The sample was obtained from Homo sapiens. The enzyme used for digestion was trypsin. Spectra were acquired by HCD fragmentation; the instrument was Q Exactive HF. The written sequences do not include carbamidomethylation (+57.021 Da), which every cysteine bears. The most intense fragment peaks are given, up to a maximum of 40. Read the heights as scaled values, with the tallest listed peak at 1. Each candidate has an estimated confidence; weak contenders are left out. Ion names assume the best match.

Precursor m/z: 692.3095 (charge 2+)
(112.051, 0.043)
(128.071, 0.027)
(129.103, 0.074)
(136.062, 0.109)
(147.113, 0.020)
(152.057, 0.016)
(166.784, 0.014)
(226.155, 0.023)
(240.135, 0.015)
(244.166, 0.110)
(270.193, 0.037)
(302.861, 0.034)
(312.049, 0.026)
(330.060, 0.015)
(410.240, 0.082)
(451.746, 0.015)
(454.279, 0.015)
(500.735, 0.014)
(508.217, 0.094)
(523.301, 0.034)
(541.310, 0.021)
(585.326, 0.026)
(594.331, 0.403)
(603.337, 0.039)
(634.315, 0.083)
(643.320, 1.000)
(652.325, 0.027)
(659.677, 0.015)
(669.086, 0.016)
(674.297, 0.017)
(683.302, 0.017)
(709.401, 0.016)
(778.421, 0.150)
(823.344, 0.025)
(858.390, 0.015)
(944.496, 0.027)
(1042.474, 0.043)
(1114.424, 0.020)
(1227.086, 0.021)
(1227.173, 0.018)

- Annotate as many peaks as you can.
  y1 +K 147.113, y2 +P 244.166, y4 +PS(ph) 508.217, y10 1114.424, b2 +RL 270.193, b4 +PS 454.279, b5 +S 541.310, b7 +PA 709.401, y1-18 129.103, y2-18 226.155, y4-98 410.240, b5-18 523.301, b8-98 778.421, b8-18 858.390, b10-98 1042.474, parent-98^2+ 643.320, parent-18^2+ 683.302

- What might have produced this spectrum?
  RLPSSPAS(ph)PS(ph)PK
Estimated probability: 0.99

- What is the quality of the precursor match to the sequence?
  Calculated m/z: 692.3071; error: +3.5 ppm.